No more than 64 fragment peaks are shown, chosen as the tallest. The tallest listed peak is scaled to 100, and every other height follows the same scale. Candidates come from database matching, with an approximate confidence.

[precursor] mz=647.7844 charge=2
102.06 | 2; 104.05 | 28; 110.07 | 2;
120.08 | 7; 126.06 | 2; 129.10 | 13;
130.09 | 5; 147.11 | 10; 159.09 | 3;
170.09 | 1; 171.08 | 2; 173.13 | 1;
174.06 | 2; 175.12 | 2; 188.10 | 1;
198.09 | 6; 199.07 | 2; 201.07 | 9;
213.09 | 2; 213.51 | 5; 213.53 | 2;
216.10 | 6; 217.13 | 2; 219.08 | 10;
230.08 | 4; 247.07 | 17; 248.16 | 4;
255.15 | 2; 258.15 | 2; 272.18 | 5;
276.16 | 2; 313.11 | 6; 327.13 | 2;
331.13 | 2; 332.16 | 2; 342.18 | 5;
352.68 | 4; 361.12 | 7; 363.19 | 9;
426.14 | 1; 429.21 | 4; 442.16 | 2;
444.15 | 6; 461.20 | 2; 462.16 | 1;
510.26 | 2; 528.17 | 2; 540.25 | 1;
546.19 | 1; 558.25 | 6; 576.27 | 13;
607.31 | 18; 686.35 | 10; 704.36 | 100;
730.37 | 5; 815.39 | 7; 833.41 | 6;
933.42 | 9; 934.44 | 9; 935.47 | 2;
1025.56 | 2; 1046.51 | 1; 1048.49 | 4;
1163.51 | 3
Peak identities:
y1+	147.11
y2+	276.16
y3+	363.19
y4+	510.26
y5+	607.31
y6+	704.36
y6++	352.68
y7+	833.41
y8+	934.44
y9+	1048.49
y10+	1163.51
b2+	247.07
b3+	361.12
b4+	462.16
y1-H2O+	129.10
y1-NH3+	130.09
y2-H2O+	258.15
y6-H2O+	686.35
y7-H2O+	815.39
b4-H2O+	444.15
a2+	219.08
int NT-CO	188.10
int NT-H2O	198.09
int NT	216.10
int DN	230.08
int DNT-H2O	313.11
int DNT	331.13
int PFS	332.16
int PPF	342.18
int PPFS	429.21
int PFSE	461.20
int PPFSE	558.25
E immonium	102.06
M immonium	104.05
F immonium	120.08
Assignment: MDNTEPPFSEK (firm, 99%)
Modified residues: none
Molecular formula: C55H83N13O21S
Monoisotopic mass: 1293.5547 Da
Intensity explained: 79%
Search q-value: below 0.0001
Neutral mass: 1293.554 Da
Order not shown by the fragments: none

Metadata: Sample origin: Dreissena polymorpha. The digesting enzyme was trypsin. Analysis was carried out on Q Exactive.